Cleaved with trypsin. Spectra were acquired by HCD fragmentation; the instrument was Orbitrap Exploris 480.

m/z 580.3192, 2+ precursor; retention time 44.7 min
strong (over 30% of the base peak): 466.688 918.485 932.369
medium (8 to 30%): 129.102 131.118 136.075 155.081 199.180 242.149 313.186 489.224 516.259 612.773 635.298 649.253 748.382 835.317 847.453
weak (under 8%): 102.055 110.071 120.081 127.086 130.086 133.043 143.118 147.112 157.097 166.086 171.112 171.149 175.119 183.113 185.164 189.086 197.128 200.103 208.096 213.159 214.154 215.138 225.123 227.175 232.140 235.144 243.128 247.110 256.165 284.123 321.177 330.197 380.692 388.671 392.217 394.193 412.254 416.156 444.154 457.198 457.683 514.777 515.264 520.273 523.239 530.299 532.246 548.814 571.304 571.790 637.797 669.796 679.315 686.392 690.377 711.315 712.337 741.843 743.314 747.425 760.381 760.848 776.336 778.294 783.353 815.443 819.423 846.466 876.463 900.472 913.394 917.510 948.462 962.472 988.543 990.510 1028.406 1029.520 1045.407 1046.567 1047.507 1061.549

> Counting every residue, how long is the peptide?
Peptide length = 11 residues.

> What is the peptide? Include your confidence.
IQAVIDQASSK
Est. probability: 99%

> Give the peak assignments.
y1-H2O: 129.102
y1-NH3: 130.086
y1: 147.112
a2: 214.154
b2-NH3: 225.123
b2: 242.149
b3: 313.186
y3: 321.177
y4: 392.217
b4: 412.254
y10-NH3(2+): 515.264
y5: 520.273
y6: 635.298
y7: 748.382
y8: 847.453
y9-H2O: 900.472
y9: 918.485
y10-NH3: 1029.520
Probable co-eluting peptide: GVVM[+15.9949]NPVDHPM[+15.9949]GGGEGR/3 at m/z 580.93, with b2 157.097, y1 175.119, y2 232.140, b3 256.165, y6 532.246, y8 776.336, y9 913.394